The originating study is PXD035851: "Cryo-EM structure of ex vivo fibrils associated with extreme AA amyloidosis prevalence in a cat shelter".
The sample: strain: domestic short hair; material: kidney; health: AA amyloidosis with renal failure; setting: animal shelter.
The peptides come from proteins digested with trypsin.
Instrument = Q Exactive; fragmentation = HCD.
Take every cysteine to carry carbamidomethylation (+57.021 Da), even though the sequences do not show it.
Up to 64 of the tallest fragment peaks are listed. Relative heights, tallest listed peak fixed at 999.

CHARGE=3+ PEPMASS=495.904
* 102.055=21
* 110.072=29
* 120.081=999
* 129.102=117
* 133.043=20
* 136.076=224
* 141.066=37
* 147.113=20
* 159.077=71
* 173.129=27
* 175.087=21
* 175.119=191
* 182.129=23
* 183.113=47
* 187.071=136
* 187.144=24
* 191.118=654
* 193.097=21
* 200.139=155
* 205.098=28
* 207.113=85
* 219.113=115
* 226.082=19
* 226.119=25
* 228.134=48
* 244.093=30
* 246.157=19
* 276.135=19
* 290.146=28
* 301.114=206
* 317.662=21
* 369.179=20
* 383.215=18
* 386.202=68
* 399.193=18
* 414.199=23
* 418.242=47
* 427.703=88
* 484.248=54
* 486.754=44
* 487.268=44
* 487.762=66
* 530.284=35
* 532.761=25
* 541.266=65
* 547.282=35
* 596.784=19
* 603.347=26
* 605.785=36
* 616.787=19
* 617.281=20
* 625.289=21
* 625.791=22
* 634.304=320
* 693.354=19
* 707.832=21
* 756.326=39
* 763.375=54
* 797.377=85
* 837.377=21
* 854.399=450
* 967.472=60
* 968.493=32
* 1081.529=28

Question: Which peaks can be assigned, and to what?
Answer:
| m/z | ion |
|---|---|
| 175.12 | y1 |
| 290.15 | y2 |
| 418.24 | y3 |
| 547.28 | y4 |
| 317.66 | y5++ |
| 797.38 | y6 |
| 399.19 | y6++ |
| 854.40 | y7 |
| 427.70 | y7++ |
| 484.25 | y8++ |
| 1081.53 | y9 |
| 541.27 | y9++ |
| 605.79 | y10++ |
| 707.83 | y12++ |
| 219.11 | b2 |
| 276.14 | b3 |
| 837.38 | y7-NH3 |
| 596.78 | y10-H2O++ |
| 625.29 | y11-H2O++ |
| 625.79 | y11-NH3++ |
| 191.12 | a2 |
| 159.08 | int(GE-CO) |
| 187.07 | int(GE) |
| 200.14 | int(NI-CO) |
| 205.10 | int(FG) |
| 226.08 | int(EN-H2O) |
| 228.13 | int(NI) |
| 244.09 | int(EN) |
| 301.11 | int(GEN) |
| 414.20 | int(GENI) |
| 102.06 | imm(E) |
| 120.08 | imm(F) |
| 136.08 | imm(Y) |

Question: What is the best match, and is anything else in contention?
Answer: {"AFGENIGYSEKDR": 0.99}

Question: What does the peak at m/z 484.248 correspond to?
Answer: Identity of m/z 484.248: y8++ - the last 8 residues (IGYSEKDR), charge 2+.

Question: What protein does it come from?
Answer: Sodium/potassium-transporting ATPase subunit beta (ATP1B1, A0ABI7W9M3), residues 278 to 290.

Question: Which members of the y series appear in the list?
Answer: y1, y2, y3, y4, y5, y6, y7, y8, y9, y10 and y12.